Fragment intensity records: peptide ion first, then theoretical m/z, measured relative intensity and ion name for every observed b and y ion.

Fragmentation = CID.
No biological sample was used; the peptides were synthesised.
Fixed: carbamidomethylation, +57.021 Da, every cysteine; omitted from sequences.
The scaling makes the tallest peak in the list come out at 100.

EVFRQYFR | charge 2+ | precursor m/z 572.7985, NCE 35
    x 175.119 h 14 annotation y1
    x 229.118 h 4 annotation b2
    x 307.158 h 1 annotation y4²⁺
    x 322.187 h 14 annotation y2
    x 385.209 h 5 annotation y5²⁺
    x 412.208 h 1 annotation b6²⁺
    x 458.743 h 13 annotation y6²⁺
    x 485.251 h 22 annotation y3
    x 508.277 h 100 annotation y7²⁺
    x 532.288 h 16 annotation b4
    x 613.309 h 42 annotation y4
    x 660.346 h 7 annotation b5
    x 769.410 h 1 annotation y5
    x 823.410 h 17 annotation b6
    x 916.479 h 1 annotation y6
    x 970.478 h 46 annotation b7
    x 1015.547 h 1 annotation y7

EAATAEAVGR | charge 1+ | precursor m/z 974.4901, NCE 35
    x 272.124 h 1 annotation b3
    x 331.209 h 5 annotation y3
    x 373.172 h 5 annotation b4
    x 402.246 h 64 annotation y4
    x 444.209 h 7 annotation b5
    x 531.289 h 4 annotation y5
    x 573.251 h 5 annotation b6
    x 602.326 h 9 annotation y6
    x 644.289 h 10 annotation b7
    x 703.373 h 9 annotation y7
    x 743.357 h 6 annotation b8
    x 774.410 h 13 annotation y8
    x 800.378 h 2 annotation b9
    x 845.448 h 100 annotation y9

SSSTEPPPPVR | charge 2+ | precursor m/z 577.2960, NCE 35
    x 175.071 h 1 annotation b2
    x 175.119 h 1 annotation y1
    x 262.103 h 1 annotation b3
    x 274.187 h 1 annotation y2
    x 283.176 h 1 annotation y5²⁺
    x 331.703 h 5 annotation y6²⁺
    x 363.151 h 1 annotation b4
    x 371.240 h 1 annotation y3
    x 396.224 h 1 annotation y7²⁺
    x 446.748 h 1 annotation y8²⁺
    x 468.293 h 2 annotation y4
    x 490.264 h 2 annotation y9²⁺
    x 492.194 h 38 annotation b5
    x 533.780 h 1 annotation y10²⁺
    x 565.346 h 4 annotation y5
    x 589.246 h 1 annotation b6
    x 662.398 h 100 annotation y6
    x 686.299 h 1 annotation b7
    x 783.352 h 1 annotation b8
    x 791.441 h 5 annotation y7
    x 880.405 h 1 annotation b9
    x 892.489 h 1 annotation y8
    x 979.473 h 2 annotation b10
    x 979.521 h 2 annotation y9
    x 1066.553 h 1 annotation y10

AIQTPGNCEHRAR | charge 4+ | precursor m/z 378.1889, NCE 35
    x 175.119 h 5 annotation y1
    x 180.444 h 3 annotation y4³⁺
    x 185.128 h 100 annotation b2
    x 223.458 h 1 annotation y5³⁺
    x 246.156 h 1 annotation y2
    x 270.162 h 8 annotation y4²⁺
    x 276.801 h 2 annotation y6³⁺
    x 313.187 h 18 annotation b3
    x 314.816 h 3 annotation y7³⁺
    x 333.823 h 3 annotation y8³⁺
    x 334.683 h 5 annotation y5²⁺
    x 366.174 h 53 annotation y9³⁺
    x 402.257 h 2 annotation y3
    x 414.235 h 14 annotation b4
    x 414.698 h 14 annotation y6²⁺
    x 422.200 h 7 annotation b11³⁺
    x 445.879 h 7 annotation b12³⁺
    x 471.720 h 10 annotation y7²⁺
    x 480.237 h 13 annotation y12³⁺
    x 500.230 h 9 annotation y8²⁺
    x 511.287 h 1 annotation b5
    x 539.316 h 1 annotation y4
    x 548.757 h 89 annotation y9²⁺
    x 568.309 h 1 annotation b6
    x 599.281 h 2 annotation y10²⁺
    x 663.310 h 1 annotation y11²⁺
    x 668.315 h 1 annotation b12²⁺
    x 668.359 h 1 annotation y5
    x 828.389 h 1 annotation y6
    x 842.383 h 1 annotation b8
    x 971.425 h 1 annotation b9